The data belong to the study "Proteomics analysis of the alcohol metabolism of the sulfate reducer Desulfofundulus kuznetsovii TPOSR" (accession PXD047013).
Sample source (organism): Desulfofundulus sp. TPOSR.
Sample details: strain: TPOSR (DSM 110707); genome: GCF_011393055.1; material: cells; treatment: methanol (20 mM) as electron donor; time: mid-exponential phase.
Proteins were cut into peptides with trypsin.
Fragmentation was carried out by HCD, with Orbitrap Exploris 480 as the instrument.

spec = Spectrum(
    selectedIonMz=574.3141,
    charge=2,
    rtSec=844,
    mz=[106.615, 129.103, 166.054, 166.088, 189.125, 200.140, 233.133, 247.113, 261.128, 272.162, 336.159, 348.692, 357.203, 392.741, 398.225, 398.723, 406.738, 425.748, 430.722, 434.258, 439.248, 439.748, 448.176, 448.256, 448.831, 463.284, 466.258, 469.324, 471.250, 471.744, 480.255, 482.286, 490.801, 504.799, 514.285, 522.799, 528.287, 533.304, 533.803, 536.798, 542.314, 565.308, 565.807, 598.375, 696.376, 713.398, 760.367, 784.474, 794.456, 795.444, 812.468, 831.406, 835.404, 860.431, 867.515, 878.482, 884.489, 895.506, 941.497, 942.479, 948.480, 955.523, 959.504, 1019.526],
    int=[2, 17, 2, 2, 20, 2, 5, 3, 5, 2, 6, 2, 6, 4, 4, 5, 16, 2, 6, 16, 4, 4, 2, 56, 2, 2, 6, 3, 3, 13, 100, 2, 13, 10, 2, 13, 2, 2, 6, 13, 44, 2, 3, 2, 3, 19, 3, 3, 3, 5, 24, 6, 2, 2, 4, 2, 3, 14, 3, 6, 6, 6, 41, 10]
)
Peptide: KAIREDVM[Oxidation]IG
How sure: 99%
Modified residues: oxidation on M8
Elemental formula: C48H86N14O16S
Calculated mass: 1146.6067 Da
Precursor mass error: +6.1 ppm
Bond coverage: 9 of 9
Source protein: Methylene-tetrahydrofolate reductase C terminal (SAMN02745219_00965, A0A1M6DLW0)
Location: 214-223
Neutral mass: 1146.614 Da
Ion assignments: 189.13 is y2; 200.14 is b2; 233.13 is internal M[Oxidation]I-28; 247.11 is internal VM[Oxidation]; 261.13 is internal M[Oxidation]I; 272.16 is y3-64; 336.16 is y3; 348.69 is b6-17^2; 357.20 is b6^2; 398.23 is b7-17^2; 406.74 is b7^2; 469.32 is b4; 471.25 is b8-18^2; 471.74 is b8-17^2; 480.26 is b8^2; 528.29 is b9-17^2; 536.80 is b9^2; 542.31 is prec-64^2; 565.31 is prec-18^2; 598.38 is b5; 696.38 is b6-17; 713.40 is b6; 784.47 is a7; 794.46 is b7-18; 795.44 is b7-17; 812.47 is b7; 835.40 is y7; 884.49 is y8-64; 895.51 is b8-64; 941.50 is b8-18; 942.48 is b8-17; 948.48 is y8; 955.52 is y9-64; 959.50 is b8; 1019.53 is y9